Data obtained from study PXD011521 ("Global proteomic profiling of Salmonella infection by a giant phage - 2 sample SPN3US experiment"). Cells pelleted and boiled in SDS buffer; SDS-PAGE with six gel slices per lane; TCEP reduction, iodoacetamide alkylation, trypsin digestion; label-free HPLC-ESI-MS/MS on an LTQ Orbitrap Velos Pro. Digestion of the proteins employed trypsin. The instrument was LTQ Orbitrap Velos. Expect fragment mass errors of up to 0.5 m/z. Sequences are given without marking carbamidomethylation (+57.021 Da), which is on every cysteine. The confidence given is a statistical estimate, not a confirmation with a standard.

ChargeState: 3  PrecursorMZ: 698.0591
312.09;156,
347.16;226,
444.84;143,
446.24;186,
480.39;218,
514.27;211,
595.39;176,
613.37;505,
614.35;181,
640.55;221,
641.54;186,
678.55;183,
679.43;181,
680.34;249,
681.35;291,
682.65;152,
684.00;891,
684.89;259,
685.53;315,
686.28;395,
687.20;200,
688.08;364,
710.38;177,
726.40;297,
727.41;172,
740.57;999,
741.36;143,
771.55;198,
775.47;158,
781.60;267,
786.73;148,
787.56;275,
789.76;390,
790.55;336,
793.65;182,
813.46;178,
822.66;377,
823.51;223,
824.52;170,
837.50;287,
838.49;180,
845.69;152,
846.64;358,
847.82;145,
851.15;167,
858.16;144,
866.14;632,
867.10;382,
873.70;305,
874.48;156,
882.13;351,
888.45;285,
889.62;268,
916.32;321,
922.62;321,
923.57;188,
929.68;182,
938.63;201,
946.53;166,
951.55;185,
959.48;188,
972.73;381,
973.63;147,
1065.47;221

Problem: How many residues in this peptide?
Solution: Residues: 19.

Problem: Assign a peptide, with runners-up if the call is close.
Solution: DTIALVISTLNNPFFVSLK - 99%

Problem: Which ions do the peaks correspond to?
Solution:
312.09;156 b(3)-H2O,
347.16;226 y(3),
444.84;143 n/a,
446.24;186 y(4),
480.39;218 n/a,
514.27;211 b(5) or b(10)^2,
595.39;176 b(6)-H2O,
613.37;505 b(6),
614.35;181 b(6) M+1,
640.55;221 y(11)^2,
641.54;186 n/a,
678.55;183 n/a,
679.43;181 n/a,
680.34;249 n/a,
681.35;291 n/a,
682.65;152 n/a,
684.00;891 y(12)^2,
684.89;259 n/a,
685.53;315 n/a,
686.28;395 n/a,
687.20;200 n/a,
688.08;364 n/a,
710.38;177 n/a,
726.40;297 b(7),
727.41;172 b(7) M+1,
740.57;999 y(6) or y(13)^2,
741.36;143 n/a,
771.55;198 n/a,
775.47;158 n/a,
781.60;267 n/a,
786.73;148 n/a,
787.56;275 n/a,
789.76;390 y(14)^2,
790.55;336 n/a,
793.65;182 n/a,
813.46;178 b(8),
822.66;377 n/a,
823.51;223 n/a,
824.52;170 n/a,
837.50;287 y(7),
838.49;180 y(7) M+1,
845.69;152 n/a,
846.64;358 y(15)^2,
847.82;145 n/a,
851.15;167 n/a,
858.16;144 n/a,
866.14;632 n/a,
867.10;382 n/a,
873.70;305 b(16)^2,
874.48;156 n/a,
882.13;351 y(16)^2,
888.45;285 n/a,
889.62;268 n/a,
916.32;321 n/a,
922.62;321 n/a,
923.57;188 n/a,
929.68;182 n/a,
938.63;201 y(17)^2,
946.53;166 n/a,
951.55;185 y(8),
959.48;188 n/a,
972.73;381 n/a,
973.63;147 n/a,
1065.47;221 y(9)